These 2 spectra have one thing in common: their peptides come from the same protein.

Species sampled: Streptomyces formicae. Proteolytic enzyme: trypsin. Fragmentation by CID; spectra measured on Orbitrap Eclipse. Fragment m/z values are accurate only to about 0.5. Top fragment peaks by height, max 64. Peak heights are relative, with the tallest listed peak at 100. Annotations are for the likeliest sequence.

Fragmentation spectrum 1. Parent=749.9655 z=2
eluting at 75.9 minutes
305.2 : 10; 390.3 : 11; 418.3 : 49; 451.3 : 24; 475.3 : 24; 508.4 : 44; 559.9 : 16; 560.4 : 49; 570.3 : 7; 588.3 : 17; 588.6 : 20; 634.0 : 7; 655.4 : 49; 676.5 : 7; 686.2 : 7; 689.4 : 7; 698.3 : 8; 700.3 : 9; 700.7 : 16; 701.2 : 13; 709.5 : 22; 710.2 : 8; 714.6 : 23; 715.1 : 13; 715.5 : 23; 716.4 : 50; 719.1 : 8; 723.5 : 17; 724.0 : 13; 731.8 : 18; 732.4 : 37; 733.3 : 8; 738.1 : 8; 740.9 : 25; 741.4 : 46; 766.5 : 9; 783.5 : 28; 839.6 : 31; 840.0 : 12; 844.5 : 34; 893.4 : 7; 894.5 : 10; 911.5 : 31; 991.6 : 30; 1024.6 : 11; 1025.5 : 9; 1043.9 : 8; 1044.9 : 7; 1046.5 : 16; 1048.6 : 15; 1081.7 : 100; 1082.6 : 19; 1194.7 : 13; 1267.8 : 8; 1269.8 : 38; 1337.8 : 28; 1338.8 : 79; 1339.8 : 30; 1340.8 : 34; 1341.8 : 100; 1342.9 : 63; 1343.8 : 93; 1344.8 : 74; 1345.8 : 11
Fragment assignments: {"451.3": "y1 +K[TMTpro]", "508.4": "y2 +G", "655.4": "y3 +F", "783.5": "y4 +Q", "911.5": "y5 +Q", "1024.6": "y6 +L", "1081.7": "y7 +G", "418.3": "b1 +[TMTpro]-L", "475.3": "b2 +G", "588.3": "b3 +L", "716.4": "b4 +Q", "844.5": "b5 +Q", "991.6": "b6 +F", "1048.6": "b7 +G", "766.5": "y4-NH3", "893.4": "y5-H2O", "894.5": "y5-NH3", "570.3": "b3-H2O", "390.3": "a1", "560.4": "a3", "741.4": "p-H2O++", "1025.5": "y6 isotope", "1082.6": "y7 isotope"}
Best candidate: [TMTpro]-LGLQQFGK[TMTpro]
Probability correct: 0.99

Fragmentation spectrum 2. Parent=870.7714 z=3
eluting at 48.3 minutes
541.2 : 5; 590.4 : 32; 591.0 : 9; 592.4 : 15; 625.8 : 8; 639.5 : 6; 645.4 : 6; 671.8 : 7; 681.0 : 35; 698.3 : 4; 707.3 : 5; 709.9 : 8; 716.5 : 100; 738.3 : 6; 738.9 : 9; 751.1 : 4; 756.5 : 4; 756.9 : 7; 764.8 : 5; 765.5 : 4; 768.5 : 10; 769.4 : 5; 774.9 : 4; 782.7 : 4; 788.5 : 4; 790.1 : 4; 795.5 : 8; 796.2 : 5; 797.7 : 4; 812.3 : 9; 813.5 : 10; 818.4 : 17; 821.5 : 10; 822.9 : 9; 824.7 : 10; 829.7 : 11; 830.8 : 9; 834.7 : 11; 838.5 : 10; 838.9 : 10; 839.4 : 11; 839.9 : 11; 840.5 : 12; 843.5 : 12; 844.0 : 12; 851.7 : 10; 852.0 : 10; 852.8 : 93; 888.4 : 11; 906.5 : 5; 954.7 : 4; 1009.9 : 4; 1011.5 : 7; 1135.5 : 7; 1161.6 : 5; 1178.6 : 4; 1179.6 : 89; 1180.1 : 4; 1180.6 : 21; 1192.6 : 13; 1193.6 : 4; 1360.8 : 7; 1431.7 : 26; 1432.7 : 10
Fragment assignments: {"639.5": "y3 +STK[TMTpro]", "768.5": "y4 +E", "839.4": "y5 +A", "1011.5": "y7 +GD", "1179.6": "y9 +PA", "590.4": "y9++", "625.8": "y10++ +A", "709.9": "y12++ +PA", "738.3": "y13++ +G", "1009.9": "y18++", "592.4": "b3 +[TMTpro]-SAE", "1135.5": "b8", "1192.6": "b9 +G", "645.4": "b10++ +P", "1360.8": "b11 +A", "681.0": "b11++", "1431.7": "b12 +A", "716.5": "b12++", "764.8": "b13++ +P", "821.5": "y5-H2O", "1161.6": "y9-H2O", "707.3": "b12-H2O++", "769.4": "y4 isotope", "1193.6": "b9 isotope", "1432.7": "b12 isotope"}
Best candidate: [TMTpro]-SAEPSTEEGPAAPAGDAESTK[TMTpro]
Probability correct: 0.99

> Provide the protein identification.
Protein GrpE (grpE, A0A291QC18).

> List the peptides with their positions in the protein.
SAEPSTEEGPAAPAGDAESTK (30-50), LGLQQFGK (143-150).

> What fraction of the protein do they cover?
They cover 12% of the protein, 29 of its 233 residues.